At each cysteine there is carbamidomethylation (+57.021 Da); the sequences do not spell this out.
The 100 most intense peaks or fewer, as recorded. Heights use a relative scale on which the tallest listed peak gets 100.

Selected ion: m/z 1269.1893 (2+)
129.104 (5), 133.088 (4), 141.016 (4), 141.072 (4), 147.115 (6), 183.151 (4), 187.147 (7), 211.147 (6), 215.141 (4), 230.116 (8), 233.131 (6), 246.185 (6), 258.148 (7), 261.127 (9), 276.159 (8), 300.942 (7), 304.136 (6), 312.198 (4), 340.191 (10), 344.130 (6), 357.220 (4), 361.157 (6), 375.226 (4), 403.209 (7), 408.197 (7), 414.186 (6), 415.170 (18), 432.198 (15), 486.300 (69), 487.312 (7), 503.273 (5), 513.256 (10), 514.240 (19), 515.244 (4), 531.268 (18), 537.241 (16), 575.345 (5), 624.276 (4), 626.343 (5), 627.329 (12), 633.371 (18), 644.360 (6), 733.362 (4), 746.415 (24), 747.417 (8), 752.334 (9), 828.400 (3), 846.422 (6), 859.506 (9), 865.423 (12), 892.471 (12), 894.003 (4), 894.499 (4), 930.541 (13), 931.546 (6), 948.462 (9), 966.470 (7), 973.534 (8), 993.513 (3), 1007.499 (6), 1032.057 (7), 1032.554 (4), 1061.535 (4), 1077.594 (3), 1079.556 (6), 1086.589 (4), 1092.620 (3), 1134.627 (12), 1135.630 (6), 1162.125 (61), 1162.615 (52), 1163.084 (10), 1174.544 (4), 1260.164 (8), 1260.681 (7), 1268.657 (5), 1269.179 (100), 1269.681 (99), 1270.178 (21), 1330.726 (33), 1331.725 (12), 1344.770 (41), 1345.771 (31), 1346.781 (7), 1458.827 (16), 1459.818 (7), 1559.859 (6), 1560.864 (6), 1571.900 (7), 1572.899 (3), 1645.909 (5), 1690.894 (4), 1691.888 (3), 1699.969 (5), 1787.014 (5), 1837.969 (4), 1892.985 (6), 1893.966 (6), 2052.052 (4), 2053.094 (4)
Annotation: 129.104 y1-18, 147.115 y1, 183.151 internal-LP-28, 187.147 a2, 211.147 internal-LP, 215.141 b2, 233.131 internal-PY-28, 258.148 y2-18, 261.127 internal-PY, 276.159 y2, 312.198 b3, 340.191 internal-PLE, 408.197 internal-PYF, 486.300 y4, 537.241 internal-PYFE, 624.276 internal-PYFES, 633.371 y5, 733.362 b6-18, 892.471 y7, 894.003 y16^2, 894.499 y16^2+i, 948.462 b9-18, 966.470 b9, 1007.499 y8, 1032.057 y18^2, 1032.554 y18^2+i, 1061.535 b10-18, 1079.556 b10, 1162.125 y20^2, 1260.681 prec-17^2, 1330.726 y11, 1331.725 y11+i, 1458.827 y12, 1459.818 y12+i, 1571.900 y13, 1572.899 y13+i, 1645.909 b15, 1699.969 y15, 1787.014 y16, 2052.052 b18
Top hit: TLPYFESGAIKPIIDCVFPLEK
Chance of being right: 99%
PTMs: only the fixed ones; Elemental formula: C120H185N25O33S; Calculated monoisotopic mass: 2536.3287 Da; Matched intensity: 36%; Bonds covered: 14 of 21; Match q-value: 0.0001

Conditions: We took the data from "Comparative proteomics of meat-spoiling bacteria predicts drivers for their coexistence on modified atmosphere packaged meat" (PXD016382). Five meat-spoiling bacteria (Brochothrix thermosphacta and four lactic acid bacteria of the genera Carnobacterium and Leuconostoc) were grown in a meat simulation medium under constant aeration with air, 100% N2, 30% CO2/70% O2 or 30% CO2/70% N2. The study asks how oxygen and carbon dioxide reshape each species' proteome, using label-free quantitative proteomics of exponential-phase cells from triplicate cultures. Experimental condition: material: bacterial cells; medium: meat simulation medium; time: exponential growth phase. Cleaved with trypsin. The fragmentation method was HCD, and the measurements were made on Q Exactive HF-X.